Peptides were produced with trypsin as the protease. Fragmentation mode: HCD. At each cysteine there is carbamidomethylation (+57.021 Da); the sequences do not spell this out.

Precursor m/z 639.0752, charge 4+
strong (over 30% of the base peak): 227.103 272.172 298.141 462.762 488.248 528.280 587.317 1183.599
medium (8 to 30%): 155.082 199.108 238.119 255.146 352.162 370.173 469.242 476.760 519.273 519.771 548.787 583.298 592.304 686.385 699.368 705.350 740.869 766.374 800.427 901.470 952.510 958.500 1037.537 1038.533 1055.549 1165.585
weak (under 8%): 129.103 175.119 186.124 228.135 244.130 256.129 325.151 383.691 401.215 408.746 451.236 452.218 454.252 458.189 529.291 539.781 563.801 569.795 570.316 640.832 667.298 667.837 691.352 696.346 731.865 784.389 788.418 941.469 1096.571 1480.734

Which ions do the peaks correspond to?
y1+ 175.119; y2+ 272.172; y3+ 401.215; y4+ 488.248; y5+ 587.317; y6+ 686.385; y7+ 800.427; y8+ 901.470; y9+ 958.500; y10+ 1055.549; y10++ 528.280; y11++ 563.801; b6+ 699.368; y2-NH3+ 255.146; y9-NH3+ 941.469; y10-H2O+ 1037.537; y10-NH3+ 1038.533; y10-H2O++ 519.273; y10-NH3++ 519.771; y13-H2O++ 667.837; b9-H2O+ 952.510; b9-H2O++ 476.760; b11-H2O+ 1096.571; b11-H2O++ 548.787; b12-H2O+ 1183.599; b12-H2O++ 592.304; b13-H2O++ 640.832; b14-H2O++ 705.350; b15-H2O+ 1480.734; b15-H2O++ 740.869; internal PG 155.082; internal PE-CO 199.108; internal PE 227.103; internal PGT-H2O 238.119; internal VSG 244.130; internal PGT 256.129; internal PEA 298.141; internal PGTN 370.173; internal PEAPG 452.218; internal PGTNV 469.242

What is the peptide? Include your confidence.
KELQAEATVSGSPEAPGTNVVSEPR [firm, 99%]

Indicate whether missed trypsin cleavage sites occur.
1; cleavage was missed after K1.

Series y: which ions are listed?
y1, y2, y3, y4, y5, y6, y7, y8, y9, y10 and y11.

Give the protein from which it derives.
UBX domain-containing protein 6 (UBXN6, Q9BZV1), residues 85 to 109.